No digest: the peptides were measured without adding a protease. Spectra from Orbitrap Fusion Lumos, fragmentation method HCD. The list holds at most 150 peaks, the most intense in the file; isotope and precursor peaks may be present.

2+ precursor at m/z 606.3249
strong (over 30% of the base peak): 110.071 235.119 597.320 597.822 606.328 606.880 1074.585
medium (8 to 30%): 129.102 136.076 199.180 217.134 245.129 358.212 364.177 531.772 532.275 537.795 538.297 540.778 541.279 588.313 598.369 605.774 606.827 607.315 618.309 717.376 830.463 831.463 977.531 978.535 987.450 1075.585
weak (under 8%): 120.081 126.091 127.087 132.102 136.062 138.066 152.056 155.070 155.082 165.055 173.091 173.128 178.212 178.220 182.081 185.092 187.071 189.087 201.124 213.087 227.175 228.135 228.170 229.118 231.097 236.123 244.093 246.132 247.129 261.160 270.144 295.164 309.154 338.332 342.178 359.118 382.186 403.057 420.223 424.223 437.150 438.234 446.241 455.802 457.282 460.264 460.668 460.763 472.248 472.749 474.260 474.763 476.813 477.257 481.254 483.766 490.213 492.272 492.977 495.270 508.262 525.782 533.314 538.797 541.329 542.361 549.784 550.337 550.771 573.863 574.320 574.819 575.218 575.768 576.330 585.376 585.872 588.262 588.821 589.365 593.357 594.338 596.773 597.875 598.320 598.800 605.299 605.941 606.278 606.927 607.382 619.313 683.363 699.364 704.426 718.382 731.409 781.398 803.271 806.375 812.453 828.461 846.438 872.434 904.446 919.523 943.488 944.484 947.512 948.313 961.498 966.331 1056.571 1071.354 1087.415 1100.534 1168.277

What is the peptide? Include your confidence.
1) HPFLVKGGEDL (0.99)

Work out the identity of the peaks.
parent-H2O^2 (597.32); parent-H2O^2+i (597.82); parent^2 (606.33); b2 (235.12); H immonium (110.07); y10 (1074.59); y9 (977.53); y10^2 (537.80); y8 (830.46); b10^2 (540.78); b10-H2O^2 (531.77); y6 (618.31); y10+i (1075.59); y7 (717.38); b3-H2O (364.18); b10^2+i (541.28); y10^2+i (538.30); parent^2+i (606.83); PF-CO internal (217.13); y9+i (978.54); b10-H2O^2+i (532.28); PF internal (245.13); PFL internal (358.21); y8+i (831.46); F immonium (120.08); PFLV internal (457.28); y1 (132.10); parent-H2O^2+2i (598.32); b5-H2O (576.33); y2 (247.13); y7+i (718.38); y6+i (619.31); b9-H2O (947.51); GGED internal (359.12); b2+i (236.12); GGE internal (244.09); FL internal (261.16); y7-H2O (699.36); PFLVK internal (585.38); b9-H2O^2 (474.26); y8-H2O (812.45); y5 (490.21); b4-H2O (477.26); b3 (382.19); b5 (594.34); PF internal+i (246.13); GE internal (187.07); b6-H2O (704.43); b9-H2O^2+i (474.76); y10-H2O (1056.57); y10^2+2i (538.80); y2-H2O (229.12); VK internal (228.17); b4 (495.27)

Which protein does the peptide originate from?
DNA-dependent protein kinase catalytic subunit (PRKDC, P78527), residues 3748 to 3758.